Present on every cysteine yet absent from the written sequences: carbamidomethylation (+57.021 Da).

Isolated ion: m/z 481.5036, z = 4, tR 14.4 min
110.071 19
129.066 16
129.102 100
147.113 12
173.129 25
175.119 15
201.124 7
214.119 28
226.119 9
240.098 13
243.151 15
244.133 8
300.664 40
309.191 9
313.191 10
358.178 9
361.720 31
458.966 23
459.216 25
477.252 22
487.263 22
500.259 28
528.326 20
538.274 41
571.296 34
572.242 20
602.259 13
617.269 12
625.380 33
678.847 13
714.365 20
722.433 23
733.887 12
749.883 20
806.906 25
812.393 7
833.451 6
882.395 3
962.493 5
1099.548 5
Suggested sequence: QQSIEDKEDKPPPRQK [0.90]
Modified residues: none
Calculated monoisotopic mass: 1921.9858 Da
Precursor error: -0.2 ppm
Bond coverage: 5 of 15
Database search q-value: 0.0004
Protein match: Protein PRRC2B (PRRC2B, Q5JSZ5)
Organism: Homo sapiens
Annotation:
y1-H2O+	129.102
y1+	147.113
b2-NH3+	240.098
y5++	313.191
y6++	361.720
p-NH3++++	477.252
y4+	528.326
y5+	625.380
y6+	722.433
y12++	733.887

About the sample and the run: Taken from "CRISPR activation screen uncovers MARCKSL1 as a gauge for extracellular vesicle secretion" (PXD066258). The sample under study is from Homo sapiens. The study asks how cells balance plasma membrane budding and late endosome fusion in extracellular vesicle release, following up a CRISPRa screen that identified MARCKSL1 as a regulator of CD63 surface display. These runs are gel bands from TurboID proximity biotinylation pull-downs used to find MARCKSL1 interaction partners in human cells. Proteolysis was carried out with trypsin. Which fragmentation method? HCD.